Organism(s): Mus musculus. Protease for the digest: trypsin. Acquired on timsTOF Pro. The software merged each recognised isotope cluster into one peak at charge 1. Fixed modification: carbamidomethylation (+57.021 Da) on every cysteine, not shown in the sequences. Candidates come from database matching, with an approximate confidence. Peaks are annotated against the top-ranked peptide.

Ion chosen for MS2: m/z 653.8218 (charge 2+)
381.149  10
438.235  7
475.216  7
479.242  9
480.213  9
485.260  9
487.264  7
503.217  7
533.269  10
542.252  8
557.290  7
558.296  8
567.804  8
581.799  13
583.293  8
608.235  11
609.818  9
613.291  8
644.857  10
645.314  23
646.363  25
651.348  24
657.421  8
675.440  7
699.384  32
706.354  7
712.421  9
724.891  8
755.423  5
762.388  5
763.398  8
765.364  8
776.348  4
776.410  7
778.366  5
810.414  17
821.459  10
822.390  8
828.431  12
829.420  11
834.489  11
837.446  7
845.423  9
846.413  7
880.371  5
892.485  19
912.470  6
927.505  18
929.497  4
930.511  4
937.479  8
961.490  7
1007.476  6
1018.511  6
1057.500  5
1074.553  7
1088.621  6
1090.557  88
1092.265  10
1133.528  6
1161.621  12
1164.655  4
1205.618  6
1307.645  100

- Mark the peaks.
  485.26: y3
699.38: y4
828.43: y5
927.51: y6
1090.56: y7
822.39: b6
810.41: y5-18
645.31: precursor-17^2

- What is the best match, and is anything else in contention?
  SEYVEK[hydroxyisobutyryl]FYR - 0.90

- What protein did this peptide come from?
  DNA repair protein RAD50 (Rad50, P70388), residues 1280 to 1288.

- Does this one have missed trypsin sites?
  None present.